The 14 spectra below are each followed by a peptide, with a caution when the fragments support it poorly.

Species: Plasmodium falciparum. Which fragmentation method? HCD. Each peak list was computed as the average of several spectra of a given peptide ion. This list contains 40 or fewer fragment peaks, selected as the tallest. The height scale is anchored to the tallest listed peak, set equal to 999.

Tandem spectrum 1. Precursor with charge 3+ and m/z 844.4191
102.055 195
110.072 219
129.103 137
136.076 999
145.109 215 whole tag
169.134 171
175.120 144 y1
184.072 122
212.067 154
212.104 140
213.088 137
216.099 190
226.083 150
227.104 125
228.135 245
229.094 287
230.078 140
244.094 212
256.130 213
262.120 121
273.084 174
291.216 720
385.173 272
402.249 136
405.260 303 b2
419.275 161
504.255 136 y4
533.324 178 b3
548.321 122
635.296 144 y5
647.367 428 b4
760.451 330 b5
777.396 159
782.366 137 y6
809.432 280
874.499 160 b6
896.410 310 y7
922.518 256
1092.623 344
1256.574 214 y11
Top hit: [iTRAQ4plex]-FLQNINNTSVSSSVNFMNTNR, probability 99%
Chemical formula: C104[13C]3H171N32[15N]O36S
Theoretical neutral mass: 2530.2356 Da

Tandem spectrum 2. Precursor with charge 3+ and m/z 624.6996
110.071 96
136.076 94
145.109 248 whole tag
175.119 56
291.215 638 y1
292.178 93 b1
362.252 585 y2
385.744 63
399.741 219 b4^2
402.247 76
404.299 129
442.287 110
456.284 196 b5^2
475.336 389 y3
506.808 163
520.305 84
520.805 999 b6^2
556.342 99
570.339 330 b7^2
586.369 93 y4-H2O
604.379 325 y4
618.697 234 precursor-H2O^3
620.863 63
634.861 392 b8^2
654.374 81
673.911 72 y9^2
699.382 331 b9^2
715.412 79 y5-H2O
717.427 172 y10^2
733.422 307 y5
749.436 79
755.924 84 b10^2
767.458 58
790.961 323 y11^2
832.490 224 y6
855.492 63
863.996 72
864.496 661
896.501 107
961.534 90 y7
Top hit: [iTRAQ4plex]-FFSK[iTRAQ4plex]LEVEELAK[iTRAQ4plex], probability 99%
Chemical formula: C80[13C]9H142N17[15N]3O23
Theoretical neutral mass: 1871.0770 Da

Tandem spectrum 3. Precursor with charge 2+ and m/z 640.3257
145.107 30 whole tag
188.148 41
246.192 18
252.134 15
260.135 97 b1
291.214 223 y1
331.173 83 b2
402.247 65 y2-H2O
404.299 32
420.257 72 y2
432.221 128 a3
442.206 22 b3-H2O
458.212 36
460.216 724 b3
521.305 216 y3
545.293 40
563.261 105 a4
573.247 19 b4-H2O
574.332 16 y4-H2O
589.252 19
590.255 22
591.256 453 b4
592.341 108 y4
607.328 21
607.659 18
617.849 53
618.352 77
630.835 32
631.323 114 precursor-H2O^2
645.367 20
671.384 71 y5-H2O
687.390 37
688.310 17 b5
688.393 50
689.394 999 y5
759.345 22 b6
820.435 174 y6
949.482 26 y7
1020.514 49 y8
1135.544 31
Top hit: [iTRAQ4plex]-DAEMPATEK[iTRAQ4plex], probability 99%
Chemical formula: C48[13C]6H90N12[15N]2O19S
Theoretical neutral mass: 1278.6369 Da

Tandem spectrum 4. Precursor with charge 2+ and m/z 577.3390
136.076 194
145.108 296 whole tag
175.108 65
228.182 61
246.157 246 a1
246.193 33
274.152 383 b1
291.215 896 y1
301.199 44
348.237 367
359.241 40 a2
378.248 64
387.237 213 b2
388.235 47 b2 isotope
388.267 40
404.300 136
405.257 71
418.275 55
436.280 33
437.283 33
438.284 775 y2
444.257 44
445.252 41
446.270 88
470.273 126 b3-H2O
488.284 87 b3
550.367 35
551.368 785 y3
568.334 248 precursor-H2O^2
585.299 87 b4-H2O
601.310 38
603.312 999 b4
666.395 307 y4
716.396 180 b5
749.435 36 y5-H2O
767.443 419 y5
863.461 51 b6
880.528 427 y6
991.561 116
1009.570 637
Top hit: [iTRAQ4plex]-ELTDIFK[iTRAQ4plex], probability 99%
Chemical formula: C48[13C]6H88N10[15N]2O15
Theoretical neutral mass: 1152.6634 Da

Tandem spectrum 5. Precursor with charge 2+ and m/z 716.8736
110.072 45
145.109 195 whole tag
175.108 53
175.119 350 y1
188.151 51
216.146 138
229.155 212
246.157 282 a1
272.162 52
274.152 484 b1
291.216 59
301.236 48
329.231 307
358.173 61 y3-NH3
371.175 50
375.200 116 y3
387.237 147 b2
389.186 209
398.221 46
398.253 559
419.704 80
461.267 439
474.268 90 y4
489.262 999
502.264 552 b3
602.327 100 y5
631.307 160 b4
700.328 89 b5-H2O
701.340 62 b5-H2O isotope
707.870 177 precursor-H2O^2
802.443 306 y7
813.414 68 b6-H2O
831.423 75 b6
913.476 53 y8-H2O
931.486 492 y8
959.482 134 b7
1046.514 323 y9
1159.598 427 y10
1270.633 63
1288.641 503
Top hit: [iTRAQ4plex]-ELDESLQVAER, probability 99%
Chemical formula: C57[13C]3H101N16[15N]O23
Theoretical neutral mass: 1431.7327 Da

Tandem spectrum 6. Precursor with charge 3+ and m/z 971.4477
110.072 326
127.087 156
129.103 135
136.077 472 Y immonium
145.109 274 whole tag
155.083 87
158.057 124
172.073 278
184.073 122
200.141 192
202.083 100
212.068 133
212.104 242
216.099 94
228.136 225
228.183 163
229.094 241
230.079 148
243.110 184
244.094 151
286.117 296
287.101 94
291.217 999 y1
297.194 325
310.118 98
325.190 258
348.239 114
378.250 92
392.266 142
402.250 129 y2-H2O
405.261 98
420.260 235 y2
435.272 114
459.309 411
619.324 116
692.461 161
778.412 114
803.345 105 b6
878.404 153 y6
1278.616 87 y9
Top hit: [iTRAQ4plex]-DNNNSNYNNNVNIWTINDNDEK[iTRAQ4plex], probability 60%; or something unlisted, probability 40%

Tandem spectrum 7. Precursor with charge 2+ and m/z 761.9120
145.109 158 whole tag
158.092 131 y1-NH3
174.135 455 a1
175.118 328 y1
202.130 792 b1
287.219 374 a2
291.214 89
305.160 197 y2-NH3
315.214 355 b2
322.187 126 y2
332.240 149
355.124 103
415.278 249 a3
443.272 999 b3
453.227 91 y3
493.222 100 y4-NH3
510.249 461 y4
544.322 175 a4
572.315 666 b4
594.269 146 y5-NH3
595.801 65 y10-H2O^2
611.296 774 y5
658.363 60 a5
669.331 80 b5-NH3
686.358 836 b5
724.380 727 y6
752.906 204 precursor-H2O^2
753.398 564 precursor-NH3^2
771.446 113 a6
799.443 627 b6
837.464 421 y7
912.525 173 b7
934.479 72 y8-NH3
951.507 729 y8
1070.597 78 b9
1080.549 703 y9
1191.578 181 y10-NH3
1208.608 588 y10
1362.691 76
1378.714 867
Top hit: [iTRAQ4plex]-GIQENLLTGMFR, probability 99%
Chemical formula: C64[13C]3H111N18[15N]O19S
Theoretical neutral mass: 1521.8095 Da

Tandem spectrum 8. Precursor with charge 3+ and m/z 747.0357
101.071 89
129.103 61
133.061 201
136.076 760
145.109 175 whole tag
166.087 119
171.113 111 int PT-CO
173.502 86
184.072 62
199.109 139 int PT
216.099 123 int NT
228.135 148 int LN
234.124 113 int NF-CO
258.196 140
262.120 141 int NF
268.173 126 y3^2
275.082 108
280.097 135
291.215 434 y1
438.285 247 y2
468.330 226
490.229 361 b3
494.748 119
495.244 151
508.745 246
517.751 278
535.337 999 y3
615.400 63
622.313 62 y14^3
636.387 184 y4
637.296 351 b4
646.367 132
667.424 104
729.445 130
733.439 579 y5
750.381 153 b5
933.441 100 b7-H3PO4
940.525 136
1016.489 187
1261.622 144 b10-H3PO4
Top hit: [iTRAQ4plex]-ETDFLS[Phospho]NTLNFPTPFK[iTRAQ4plex], probability 75%; or [iTRAQ4plex]-ETDFLSNT[Phospho]LNFPTPFK[iTRAQ4plex], probability 20%
The peaks do not settle the modification site.

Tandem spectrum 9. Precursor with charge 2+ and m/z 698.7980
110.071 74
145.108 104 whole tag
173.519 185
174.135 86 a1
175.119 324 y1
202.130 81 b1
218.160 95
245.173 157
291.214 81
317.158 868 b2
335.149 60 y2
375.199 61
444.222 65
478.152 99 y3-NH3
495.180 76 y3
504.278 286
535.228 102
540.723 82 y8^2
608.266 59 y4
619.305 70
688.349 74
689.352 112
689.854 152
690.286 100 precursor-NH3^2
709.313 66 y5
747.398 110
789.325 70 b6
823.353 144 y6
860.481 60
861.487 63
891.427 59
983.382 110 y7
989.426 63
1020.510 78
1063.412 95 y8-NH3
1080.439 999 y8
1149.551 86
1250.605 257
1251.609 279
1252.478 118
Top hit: [iTRAQ4plex]-GDPC[Carbamidomethyl]NTIC[Carbamidomethyl]C[Carbamidomethyl]R, probability 99%
Chemical formula: C50[13C]3H89N18[15N]O19S3
Theoretical neutral mass: 1395.5815 Da

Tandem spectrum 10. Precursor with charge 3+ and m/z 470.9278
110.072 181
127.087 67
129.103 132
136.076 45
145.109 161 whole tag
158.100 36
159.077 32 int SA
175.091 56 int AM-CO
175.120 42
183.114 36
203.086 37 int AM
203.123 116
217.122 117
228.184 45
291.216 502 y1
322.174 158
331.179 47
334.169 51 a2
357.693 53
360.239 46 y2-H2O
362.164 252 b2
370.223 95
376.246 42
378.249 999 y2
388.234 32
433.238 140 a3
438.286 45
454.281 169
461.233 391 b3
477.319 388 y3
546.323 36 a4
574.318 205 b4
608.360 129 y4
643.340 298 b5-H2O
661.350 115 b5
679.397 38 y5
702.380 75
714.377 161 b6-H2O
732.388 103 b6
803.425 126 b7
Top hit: [iTRAQ4plex]-GC[Carbamidomethyl]VLSAAMVSK[iTRAQ4plex], probability 99%
Chemical formula: C54[13C]6H107N15[15N]2O17S2
Theoretical neutral mass: 1409.7614 Da

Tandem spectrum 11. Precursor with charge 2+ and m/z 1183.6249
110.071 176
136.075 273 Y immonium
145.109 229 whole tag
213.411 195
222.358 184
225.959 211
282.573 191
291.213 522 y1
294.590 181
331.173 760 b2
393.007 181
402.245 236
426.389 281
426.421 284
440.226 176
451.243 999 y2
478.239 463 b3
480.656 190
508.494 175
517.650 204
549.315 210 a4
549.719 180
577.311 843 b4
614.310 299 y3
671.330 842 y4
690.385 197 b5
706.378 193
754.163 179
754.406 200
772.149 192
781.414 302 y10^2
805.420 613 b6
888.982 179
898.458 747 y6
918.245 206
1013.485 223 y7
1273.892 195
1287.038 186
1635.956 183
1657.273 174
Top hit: [iTRAQ4plex]-ADFVLDK[iTRAQ4plex]YIDNLGYC[Carbamidomethyl]K[iTRAQ4plex], probability 99%
Chemical formula: C100[13C]9H168N23[15N]3O30S
Theoretical neutral mass: 2365.2353 Da

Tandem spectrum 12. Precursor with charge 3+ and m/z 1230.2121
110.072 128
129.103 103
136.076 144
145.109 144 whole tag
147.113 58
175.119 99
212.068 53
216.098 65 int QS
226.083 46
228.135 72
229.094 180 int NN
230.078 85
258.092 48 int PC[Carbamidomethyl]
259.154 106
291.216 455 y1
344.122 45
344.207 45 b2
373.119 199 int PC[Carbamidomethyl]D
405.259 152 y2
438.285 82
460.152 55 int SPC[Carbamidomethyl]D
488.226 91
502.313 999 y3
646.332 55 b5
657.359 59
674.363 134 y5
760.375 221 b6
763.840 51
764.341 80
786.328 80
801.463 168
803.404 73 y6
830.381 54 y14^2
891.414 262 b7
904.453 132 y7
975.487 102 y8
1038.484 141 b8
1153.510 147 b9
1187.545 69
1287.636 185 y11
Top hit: [iTRAQ4plex]-AQSTNNMFDSTNADSITSPC[Carbamidomethyl]DPTNATEGDPNK[iTRAQ4plex], probability 90%
Chemical formula: C143[13C]6H234N42[15N]2O61S2
Theoretical neutral mass: 3687.6144 Da

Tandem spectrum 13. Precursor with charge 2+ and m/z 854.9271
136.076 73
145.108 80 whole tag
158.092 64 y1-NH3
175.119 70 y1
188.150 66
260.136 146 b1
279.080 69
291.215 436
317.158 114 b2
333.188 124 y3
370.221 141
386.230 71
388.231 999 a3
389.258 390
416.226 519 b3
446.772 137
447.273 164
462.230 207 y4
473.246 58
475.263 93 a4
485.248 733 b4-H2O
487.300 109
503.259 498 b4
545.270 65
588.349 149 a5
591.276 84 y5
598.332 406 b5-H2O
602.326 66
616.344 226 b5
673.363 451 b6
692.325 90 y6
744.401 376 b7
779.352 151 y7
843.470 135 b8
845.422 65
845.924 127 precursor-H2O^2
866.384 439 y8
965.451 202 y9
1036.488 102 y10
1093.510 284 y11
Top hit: [iTRAQ4plex]-DGVSLGAVSSTEEASR, probability 99%
Chemical formula: C66[13C]3H117N20[15N]O29
Theoretical neutral mass: 1707.8397 Da

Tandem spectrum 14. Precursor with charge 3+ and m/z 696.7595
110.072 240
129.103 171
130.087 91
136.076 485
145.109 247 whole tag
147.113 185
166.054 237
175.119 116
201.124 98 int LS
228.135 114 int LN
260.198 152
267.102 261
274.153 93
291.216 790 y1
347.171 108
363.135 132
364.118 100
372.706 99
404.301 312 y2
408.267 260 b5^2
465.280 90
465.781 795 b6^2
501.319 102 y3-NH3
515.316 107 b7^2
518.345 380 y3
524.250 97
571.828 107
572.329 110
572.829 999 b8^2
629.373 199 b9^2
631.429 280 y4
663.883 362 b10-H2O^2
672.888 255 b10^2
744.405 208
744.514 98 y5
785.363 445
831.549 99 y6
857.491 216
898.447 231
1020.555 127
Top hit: [iTRAQ4plex]-GLLK[iTRAQ4plex]DDVDLSLLNIK[iTRAQ4plex], probability 99%
Chemical formula: C86[13C]9H166N21[15N]3O27
Theoretical neutral mass: 2087.2567 Da